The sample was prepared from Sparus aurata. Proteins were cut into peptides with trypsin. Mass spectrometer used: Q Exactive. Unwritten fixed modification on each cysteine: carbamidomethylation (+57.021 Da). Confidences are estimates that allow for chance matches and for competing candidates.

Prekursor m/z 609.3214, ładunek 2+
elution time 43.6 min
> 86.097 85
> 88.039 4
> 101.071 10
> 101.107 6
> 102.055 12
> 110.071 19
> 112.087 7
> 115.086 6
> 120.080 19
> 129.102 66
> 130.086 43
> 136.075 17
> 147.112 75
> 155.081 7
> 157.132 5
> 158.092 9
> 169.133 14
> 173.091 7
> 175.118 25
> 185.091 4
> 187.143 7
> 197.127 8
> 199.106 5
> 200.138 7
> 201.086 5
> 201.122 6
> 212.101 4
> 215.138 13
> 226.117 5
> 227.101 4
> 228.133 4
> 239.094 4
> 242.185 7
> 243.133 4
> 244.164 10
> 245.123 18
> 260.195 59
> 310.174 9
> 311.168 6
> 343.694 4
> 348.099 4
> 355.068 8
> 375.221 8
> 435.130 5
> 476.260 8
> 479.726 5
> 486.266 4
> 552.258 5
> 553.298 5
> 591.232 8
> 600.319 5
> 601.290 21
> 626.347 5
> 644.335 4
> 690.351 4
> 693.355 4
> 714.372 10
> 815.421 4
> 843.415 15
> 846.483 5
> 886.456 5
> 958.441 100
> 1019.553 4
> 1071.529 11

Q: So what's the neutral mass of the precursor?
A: The calculation (m/z − 1.00728) × 2 returns 1216.628 Da.

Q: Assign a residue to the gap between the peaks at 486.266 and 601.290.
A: The residue mass of aspartate (D) is 115.027, which matches the gap of 115.024.

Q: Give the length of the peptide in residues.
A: Length: 10 residues.

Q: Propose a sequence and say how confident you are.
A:
1) LTRDDIEDLK 99%

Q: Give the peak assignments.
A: 86.10 (imm L/I), 88.04 (imm D), 101.11 (imm K), 102.06 (imm E), 112.09 (imm R-NH3), 129.10 (y1-H2O), 130.09 (y1-NH3), 147.11 (y1), 187.14 (a2), 197.13 (b2-H2O), 215.14 (b2), 242.19 (y2-H2O), 243.13 (IE internal), 260.20 (y2), 375.22 (y3), 479.73 (b8^2), 486.27 (b4), 600.32 (p-H2O^2), 601.29 (b5), 714.37 (b6), 815.42 (a7), 843.42 (b7), 958.44 (b8), 1071.53 (b9)